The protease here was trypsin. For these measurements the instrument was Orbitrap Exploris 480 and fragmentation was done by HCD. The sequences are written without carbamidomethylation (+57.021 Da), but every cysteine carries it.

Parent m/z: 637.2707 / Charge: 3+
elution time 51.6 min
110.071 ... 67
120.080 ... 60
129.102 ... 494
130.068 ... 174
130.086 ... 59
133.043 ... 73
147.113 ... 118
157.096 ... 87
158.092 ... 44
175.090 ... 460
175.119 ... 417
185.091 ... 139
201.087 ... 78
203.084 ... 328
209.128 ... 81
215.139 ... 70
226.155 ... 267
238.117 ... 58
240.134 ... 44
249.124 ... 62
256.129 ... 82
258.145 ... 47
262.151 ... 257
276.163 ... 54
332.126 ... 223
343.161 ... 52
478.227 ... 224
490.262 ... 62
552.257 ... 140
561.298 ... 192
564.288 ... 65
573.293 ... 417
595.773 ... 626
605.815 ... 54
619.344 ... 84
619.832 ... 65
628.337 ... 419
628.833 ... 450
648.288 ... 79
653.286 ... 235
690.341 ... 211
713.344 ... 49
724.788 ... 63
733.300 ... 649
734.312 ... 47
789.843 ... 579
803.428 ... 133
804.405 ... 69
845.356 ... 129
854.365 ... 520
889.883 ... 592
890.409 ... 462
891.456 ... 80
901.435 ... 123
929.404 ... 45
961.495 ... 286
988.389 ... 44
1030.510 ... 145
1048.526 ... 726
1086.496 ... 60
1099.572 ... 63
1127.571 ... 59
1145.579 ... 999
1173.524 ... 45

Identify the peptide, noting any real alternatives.
MAELCDSPREQDSESR, probability 0.99

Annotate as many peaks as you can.
175.119: y1+
262.151: y2+
478.227: y4+
552.257: y9++
595.773: y10++
653.286: y11++
733.300: y12++
789.843: y13++
854.365: y14++
889.883: y15++
203.084: b2+
332.126: b3+
158.092: y1-NH3+
724.788: y12-NH3++
845.356: y14-H2O++
175.090: a2+
157.096: int SP-CO
185.091: int SP
201.087: int AE
133.043: imm(C(cam))

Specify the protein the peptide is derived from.
Caspase-8 (Casp8, O89110), residues 207 to 222.

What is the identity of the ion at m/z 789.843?
The ion at m/z 789.843 is y13++, corresponding to the last 13 residues (LCDSPREQDSESR), charge 2+.

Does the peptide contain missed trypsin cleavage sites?
1, located after R9.

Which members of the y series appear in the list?
y1, y2, y4, y9, y10, y11, y12, y13, y14 and y15.